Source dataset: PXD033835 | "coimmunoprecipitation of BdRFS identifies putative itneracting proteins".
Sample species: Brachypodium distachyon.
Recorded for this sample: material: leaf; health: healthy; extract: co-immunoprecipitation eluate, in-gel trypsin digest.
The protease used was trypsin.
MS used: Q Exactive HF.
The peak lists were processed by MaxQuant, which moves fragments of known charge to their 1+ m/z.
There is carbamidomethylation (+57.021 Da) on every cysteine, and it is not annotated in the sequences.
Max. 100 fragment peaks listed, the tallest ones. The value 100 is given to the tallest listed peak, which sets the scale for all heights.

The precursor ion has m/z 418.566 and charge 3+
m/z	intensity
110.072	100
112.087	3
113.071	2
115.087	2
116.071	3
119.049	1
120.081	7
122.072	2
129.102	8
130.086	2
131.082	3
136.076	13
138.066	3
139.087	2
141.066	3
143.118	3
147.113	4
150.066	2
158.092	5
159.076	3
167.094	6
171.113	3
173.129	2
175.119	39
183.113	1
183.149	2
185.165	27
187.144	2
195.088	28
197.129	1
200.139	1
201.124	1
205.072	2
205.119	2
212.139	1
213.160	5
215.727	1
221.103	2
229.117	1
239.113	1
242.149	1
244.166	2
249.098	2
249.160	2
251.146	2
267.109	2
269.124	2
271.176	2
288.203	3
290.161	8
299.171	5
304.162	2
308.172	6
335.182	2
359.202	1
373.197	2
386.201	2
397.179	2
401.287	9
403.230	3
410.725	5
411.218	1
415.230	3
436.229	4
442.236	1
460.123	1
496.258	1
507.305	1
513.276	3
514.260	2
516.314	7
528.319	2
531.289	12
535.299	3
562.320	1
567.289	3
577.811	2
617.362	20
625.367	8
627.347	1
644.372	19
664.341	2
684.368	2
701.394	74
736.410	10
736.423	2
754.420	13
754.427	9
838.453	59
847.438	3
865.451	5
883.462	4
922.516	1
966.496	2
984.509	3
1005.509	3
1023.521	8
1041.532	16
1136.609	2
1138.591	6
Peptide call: VIGTEHTDILR
Certainty: almost certain, 99%
Alternative assignments: none found
Formula: C54H92N16O18
Calculated mass: 1252.6776 Da
Share of listed intensity explained: 47%
Bonds covered: 10 of 10
Source protein: Sucrose synthase (LOC100840503, I1H037)
Organism: Brachypodium distachyon
Observed mass: 1252.676 Da
Order not shown by the fragments: none
Ions assigned: 110.072 Imm-H | 112.087 Imm-R-NH3 | 131.082 int GT-CO | 141.066 int GT-H2O | 143.118 int IG-CO | 158.092 y1-NH3 | 159.076 int GT | 171.113 int IG | 175.119 y1 | 185.165 a2 | 201.124 int DI-CO | 213.160 b2 | 221.103 int HT-H2O | 229.117 int DI | 239.113 int HT | 249.098 int EH-H2O | 267.109 int EH | 271.176 y2-NH3 | 288.203 y2 | 401.287 y3 | 442.236 y7^2 | 516.314 y4 | 531.289 b10-H2O^2 | 577.811 y10^2 | 617.362 y5 | 627.347 p^2 | 736.410 y6-H2O | 754.420 y6 | 865.451 y7-H2O | 883.462 y7 | 966.496 b9 | 984.509 y8 | 1023.521 y9-H2O | 1041.532 y9 | 1136.609 y10-H2O